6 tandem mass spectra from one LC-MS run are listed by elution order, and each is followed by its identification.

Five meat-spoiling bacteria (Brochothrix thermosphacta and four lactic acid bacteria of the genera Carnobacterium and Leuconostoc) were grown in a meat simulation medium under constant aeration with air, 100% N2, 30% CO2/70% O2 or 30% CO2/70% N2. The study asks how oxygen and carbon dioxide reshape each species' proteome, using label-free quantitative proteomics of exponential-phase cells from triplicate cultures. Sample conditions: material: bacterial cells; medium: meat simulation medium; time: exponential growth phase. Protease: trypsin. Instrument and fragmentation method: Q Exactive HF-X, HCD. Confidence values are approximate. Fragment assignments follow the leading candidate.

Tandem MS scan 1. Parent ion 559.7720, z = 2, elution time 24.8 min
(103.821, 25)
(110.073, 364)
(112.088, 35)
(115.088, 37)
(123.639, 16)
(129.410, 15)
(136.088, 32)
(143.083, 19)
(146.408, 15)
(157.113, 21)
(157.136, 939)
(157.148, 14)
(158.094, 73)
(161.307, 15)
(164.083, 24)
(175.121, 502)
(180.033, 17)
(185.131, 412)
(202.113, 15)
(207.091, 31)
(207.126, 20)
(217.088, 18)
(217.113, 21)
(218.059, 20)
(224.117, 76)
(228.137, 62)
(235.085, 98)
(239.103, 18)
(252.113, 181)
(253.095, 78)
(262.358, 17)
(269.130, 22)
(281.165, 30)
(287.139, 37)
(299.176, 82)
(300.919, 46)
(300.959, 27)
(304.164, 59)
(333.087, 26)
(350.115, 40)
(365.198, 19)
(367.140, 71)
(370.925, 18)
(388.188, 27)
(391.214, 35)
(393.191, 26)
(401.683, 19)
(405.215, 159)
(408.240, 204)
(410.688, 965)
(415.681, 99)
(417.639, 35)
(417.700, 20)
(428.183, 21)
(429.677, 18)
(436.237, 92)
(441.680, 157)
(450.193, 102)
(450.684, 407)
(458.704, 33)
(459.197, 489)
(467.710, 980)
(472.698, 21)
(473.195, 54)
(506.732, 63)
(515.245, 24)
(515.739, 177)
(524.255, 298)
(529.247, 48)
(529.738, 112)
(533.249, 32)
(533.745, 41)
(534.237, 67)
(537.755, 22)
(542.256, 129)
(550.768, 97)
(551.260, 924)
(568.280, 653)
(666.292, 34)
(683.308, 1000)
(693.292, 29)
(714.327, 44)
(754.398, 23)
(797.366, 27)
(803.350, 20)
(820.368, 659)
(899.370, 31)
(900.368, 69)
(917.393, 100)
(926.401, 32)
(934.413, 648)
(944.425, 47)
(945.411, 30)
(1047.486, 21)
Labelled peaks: 175.121 = y1 +R; 304.164 = y2 +E; 405.215 = y3 +T; 568.280 = y4 +Y; 683.308 = y5 +D; 820.368 = y6 +H; 410.688 = y6++; 934.413 = y7 +N; 467.710 = y7++; 524.255 = y8++ +L; 185.131 = b2 +AL; 299.176 = b3 +N; 436.237 = b4 +H; 551.260 = b5 +D; 714.327 = b6 +Y; 944.425 = b8 +TE; 158.094 = y1-NH3; 287.139 = y2-NH3; 388.188 = y3-NH3; 401.683 = y6-H2O++; 917.393 = y7-NH3; 458.704 = y7-H2O++; 459.197 = y7-NH3++; 515.245 = y8-H2O++; 515.739 = y8-NH3++; 281.165 = b3-H2O; 533.249 = b5-H2O; 534.237 = b5-NH3; 797.366 = b7-H2O; 157.136 = a2; 408.240 = a4; 550.768 = parent-H2O++; 224.117 = internal NH-CO; 228.137 = internal LN; 252.113 = internal NH; 253.095 = internal HD; 365.198 = internal LNH; 367.140 = internal NHD; 110.073 = Imm-H; 112.088 = Imm-R-NH3
Proposed sequence: ALNHDYTER (secure)

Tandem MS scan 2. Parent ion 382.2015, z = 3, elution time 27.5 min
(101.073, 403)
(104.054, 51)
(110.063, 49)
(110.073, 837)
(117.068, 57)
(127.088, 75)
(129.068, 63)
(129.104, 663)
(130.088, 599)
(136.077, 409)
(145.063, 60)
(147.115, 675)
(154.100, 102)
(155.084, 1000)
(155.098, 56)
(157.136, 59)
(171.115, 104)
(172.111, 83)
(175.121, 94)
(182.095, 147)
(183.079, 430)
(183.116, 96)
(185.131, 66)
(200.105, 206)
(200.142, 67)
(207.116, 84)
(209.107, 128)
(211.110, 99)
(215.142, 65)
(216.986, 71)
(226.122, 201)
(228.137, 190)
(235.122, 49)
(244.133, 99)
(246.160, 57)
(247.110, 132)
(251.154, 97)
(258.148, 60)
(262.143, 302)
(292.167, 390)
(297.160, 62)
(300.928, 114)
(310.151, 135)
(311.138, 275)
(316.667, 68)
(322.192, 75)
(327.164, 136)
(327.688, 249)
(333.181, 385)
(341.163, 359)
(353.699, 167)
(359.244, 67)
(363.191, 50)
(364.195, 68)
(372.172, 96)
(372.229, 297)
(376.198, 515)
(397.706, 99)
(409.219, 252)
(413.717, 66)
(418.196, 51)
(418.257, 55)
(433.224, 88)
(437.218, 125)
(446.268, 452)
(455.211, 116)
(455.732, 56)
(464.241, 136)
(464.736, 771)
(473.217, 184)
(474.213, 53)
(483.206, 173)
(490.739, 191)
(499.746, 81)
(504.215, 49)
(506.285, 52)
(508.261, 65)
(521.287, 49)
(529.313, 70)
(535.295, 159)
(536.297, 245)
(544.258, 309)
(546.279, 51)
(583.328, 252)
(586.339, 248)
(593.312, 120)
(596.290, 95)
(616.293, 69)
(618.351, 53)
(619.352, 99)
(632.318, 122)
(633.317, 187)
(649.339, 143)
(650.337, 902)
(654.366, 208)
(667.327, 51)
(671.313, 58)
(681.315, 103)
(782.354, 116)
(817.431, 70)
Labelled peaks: 147.115 = y1 +K; 262.143 = y2 +D; 333.181 = y3 +A; 446.268 = y4 +L; 583.328 = y5 +H; 292.167 = y5++; 654.366 = y6 +A; 327.688 = y6++; 817.431 = y7 +Y; 409.219 = y7++; 200.105 = b2 +QA; 499.746 = b9++; 129.104 = y1-H2O; 130.088 = y1-NH3; 244.133 = y2-H2O; 464.241 = y8-H2O++; 464.736 = y8-NH3++; 182.095 = b2-H2O; 183.079 = b2-NH3; 310.151 = b3-H2O; 311.138 = b3-NH3; 473.217 = b4-H2O; 544.258 = b5-H2O; 681.315 = b6-H2O; 341.163 = b6-H2O++; 397.706 = b7-H2O++; 433.224 = b8-H2O++; 490.739 = b9-H2O++; 101.073 = a1; 172.111 = a2; 376.198 = parent-H2O+++; 157.136 = internal LA-CO; 185.131 = internal LA; 209.107 = internal AH; 251.154 = internal HL; 322.192 = internal AHL; 372.172 = internal YAH; 437.218 = internal HLAD; 110.073 = Imm-H; 136.077 = Imm-Y
Proposed sequence: QAQYAHLADK (secure)

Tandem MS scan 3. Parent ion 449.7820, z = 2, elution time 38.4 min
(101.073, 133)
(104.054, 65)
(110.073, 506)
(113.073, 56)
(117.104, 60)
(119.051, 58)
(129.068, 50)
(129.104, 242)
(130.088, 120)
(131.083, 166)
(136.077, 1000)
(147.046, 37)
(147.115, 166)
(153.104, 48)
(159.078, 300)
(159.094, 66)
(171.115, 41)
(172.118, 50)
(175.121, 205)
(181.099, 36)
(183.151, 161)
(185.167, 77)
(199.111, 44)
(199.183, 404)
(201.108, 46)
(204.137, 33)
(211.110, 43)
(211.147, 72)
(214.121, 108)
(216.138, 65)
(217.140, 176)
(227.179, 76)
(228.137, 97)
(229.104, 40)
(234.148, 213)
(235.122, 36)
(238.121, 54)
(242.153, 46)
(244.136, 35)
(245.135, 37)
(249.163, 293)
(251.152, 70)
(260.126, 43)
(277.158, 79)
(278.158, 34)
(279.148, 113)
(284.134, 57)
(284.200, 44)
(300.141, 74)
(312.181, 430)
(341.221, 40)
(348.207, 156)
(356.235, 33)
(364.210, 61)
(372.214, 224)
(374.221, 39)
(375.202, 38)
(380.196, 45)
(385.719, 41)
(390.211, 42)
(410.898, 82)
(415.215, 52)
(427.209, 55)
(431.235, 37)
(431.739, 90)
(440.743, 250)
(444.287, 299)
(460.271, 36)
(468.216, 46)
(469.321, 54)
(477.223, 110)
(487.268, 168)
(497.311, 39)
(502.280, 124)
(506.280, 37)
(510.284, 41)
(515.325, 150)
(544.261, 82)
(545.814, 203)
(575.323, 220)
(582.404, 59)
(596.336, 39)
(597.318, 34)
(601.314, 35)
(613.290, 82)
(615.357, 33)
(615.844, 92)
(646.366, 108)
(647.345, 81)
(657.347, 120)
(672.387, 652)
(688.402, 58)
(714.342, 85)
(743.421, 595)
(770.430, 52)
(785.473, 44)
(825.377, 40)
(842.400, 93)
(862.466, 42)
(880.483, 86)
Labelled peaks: 175.121 = y1 +R; 374.221 = y3 +AQ; 502.280 = y4 +Q; 672.387 = y6 +GL; 785.473 = y7 +I; 227.179 = b2 +LI; 284.200 = b3 +G; 199.183 = a2; 101.073 = Imm-Q
Proposed sequence: LIGLQAQR (probable)
Likely interfering peptide: TGTPIHPMAPLSK, charge 3, m/z 450.58; its peaks: 147.115 = y1; 159.078 = b2; 234.148 = y2; 260.126 = b3; 444.287 = y4; 515.325 = y5; 646.366 = y6; 743.421 = y7; 880.483 = y8

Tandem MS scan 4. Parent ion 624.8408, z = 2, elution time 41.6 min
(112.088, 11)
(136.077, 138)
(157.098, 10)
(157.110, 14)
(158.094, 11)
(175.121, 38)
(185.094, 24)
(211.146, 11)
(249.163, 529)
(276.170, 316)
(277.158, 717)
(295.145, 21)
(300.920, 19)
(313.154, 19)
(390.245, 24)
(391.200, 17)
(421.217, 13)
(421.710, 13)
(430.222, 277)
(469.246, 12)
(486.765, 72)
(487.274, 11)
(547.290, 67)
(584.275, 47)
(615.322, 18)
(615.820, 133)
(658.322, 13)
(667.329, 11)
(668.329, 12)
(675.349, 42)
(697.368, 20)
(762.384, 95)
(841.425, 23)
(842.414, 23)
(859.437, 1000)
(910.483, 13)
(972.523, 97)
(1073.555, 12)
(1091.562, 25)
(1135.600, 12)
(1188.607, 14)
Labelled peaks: 175.121 = y1 +R; 276.170 = y2 +T; 391.200 = y3 +D; 547.290 = y5 +GV; 675.349 = y6 +Q; 762.384 = y7 +S; 859.437 = y8 +P; 430.222 = y8++; 972.523 = y9 +I; 486.765 = y9++; 277.158 = b2 +LY; 390.245 = b3 +I; 157.110 = y1-H2O; 158.094 = y1-NH3; 658.322 = y6-NH3; 841.425 = y8-H2O; 842.414 = y8-NH3; 421.217 = y8-H2O++; 421.710 = y8-NH3++; 249.163 = a2; 157.098 = internal GV; 185.094 = internal PS; 211.146 = internal IP; 295.145 = internal PSQ-H2O; 313.154 = internal PSQ; 469.246 = internal PSQGV; 584.275 = internal PSQGVD; 112.088 = Imm-R-NH3; 136.077 = Imm-Y
Proposed sequence: LYIPSQGVDTR (secure)

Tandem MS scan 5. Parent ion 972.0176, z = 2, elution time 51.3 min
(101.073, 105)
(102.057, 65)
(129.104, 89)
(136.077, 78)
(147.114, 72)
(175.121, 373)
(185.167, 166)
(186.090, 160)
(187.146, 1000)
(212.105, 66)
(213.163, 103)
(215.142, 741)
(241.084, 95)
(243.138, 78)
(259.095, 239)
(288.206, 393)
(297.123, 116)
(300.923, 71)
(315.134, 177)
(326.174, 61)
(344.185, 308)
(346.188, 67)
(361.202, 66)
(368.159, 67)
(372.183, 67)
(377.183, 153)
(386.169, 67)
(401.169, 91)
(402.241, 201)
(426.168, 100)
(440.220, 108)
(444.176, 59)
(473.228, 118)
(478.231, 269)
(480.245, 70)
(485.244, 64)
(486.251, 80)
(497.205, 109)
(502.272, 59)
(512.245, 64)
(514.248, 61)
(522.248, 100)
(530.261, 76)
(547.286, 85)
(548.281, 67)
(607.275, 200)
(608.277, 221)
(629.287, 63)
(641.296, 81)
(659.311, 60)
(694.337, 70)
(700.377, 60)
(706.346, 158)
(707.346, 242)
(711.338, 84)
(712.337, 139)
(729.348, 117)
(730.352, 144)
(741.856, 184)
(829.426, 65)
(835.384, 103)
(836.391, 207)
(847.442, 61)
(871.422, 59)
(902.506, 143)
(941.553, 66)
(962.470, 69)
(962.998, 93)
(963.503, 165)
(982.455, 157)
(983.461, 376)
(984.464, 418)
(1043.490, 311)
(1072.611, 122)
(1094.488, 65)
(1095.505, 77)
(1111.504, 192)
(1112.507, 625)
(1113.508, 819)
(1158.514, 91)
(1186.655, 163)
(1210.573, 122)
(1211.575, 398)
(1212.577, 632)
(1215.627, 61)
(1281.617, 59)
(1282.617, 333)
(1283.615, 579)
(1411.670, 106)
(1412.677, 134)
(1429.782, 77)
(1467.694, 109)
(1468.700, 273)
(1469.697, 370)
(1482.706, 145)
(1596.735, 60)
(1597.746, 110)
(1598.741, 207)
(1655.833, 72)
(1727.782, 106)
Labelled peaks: 175.121 = y1 +R; 288.206 = y2 +L; 902.506 = y8; 1072.611 = y10 +GI; 1186.655 = y11 +N; 1429.782 = y13 +DK; 401.169 = b4; 629.287 = b6 +LD; 871.422 = b8 +KN; 1655.833 = b16; 963.503 = parent-NH3++; 102.057 = Imm-E
Proposed sequence: AAEELDKNGISAEVLDLR (probable)
Likely interfering peptide: VLGNYGSVQSVITNPNIDPHDYEPSAK, charge 3, m/z 972.15; its peaks: 147.114 = y1; 213.163 = b2; 402.241 = y4; 1043.490 = y9; 1158.514 = y10; 1482.706 = y13

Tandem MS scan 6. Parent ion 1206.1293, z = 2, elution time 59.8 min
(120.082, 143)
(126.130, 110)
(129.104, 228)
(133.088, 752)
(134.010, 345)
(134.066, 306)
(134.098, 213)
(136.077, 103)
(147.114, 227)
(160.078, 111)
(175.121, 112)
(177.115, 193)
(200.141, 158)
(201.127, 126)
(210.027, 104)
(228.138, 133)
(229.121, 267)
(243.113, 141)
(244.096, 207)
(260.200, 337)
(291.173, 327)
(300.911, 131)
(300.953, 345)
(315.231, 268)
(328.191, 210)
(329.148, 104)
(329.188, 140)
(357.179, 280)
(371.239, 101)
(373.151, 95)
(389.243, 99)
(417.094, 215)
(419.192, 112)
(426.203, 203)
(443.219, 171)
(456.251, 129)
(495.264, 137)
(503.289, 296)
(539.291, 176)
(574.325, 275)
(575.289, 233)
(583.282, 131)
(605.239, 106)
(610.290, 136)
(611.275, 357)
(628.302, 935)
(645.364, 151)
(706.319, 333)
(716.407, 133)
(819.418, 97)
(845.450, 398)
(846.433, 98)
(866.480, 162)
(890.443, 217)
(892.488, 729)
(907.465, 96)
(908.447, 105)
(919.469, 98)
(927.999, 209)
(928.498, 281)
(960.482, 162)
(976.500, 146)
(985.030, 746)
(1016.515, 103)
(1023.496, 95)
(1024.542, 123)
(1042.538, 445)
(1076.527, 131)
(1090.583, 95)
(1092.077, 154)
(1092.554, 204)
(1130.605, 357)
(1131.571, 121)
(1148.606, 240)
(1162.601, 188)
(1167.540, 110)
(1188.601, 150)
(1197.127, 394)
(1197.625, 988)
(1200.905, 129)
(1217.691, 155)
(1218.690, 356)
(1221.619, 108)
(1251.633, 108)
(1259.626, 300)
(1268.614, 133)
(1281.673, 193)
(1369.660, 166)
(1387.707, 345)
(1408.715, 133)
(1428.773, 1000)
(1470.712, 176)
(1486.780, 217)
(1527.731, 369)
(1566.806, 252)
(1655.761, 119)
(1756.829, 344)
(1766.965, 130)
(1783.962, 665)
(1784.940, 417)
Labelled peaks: 147.114 = y1 +K; 260.200 = y2 +L; 389.243 = y3 +E; 503.289 = y4 +N; 574.325 = y5 +A; 645.364 = y6 +A; 716.407 = y7 +A; 845.450 = y8 +E; 960.482 = y9 +D; 1259.626 = y12 +EGL; 1387.707 = y13 +K; 1486.780 = y14 +V; 1783.962 = y17 +PSI; 892.488 = y17++; 927.999 = y18++ +A; 985.030 = y19++ +N; 1042.538 = y20++ +D; 1092.077 = y21++ +V; 1148.606 = y22++ +L; 229.121 = b2 +DL; 328.191 = b3 +V; 443.219 = b4 +D; 628.302 = b6 +NA; 1024.542 = b10; 1281.673 = b12 +KE; 1566.806 = b15 +GLD; 919.469 = b18++ +EAA; 1076.527 = b21++ +ANE; 129.104 = y1-H2O; 371.239 = y3-H2O; 1766.965 = y17-NH3; 976.500 = y19-NH3++; 610.290 = b6-H2O; 611.275 = b6-NH3; 907.465 = b9-H2O; 908.447 = b9-NH3; 201.127 = a2; 1197.127 = parent-H2O++; 1197.625 = parent-NH3++; 244.096 = internal NE; 329.148 = internal VDN; 357.179 = internal NEL; 928.498 = y18++ M+1
Proposed sequence: DLVDNAPSIVKEGLDEAAANELK (secure)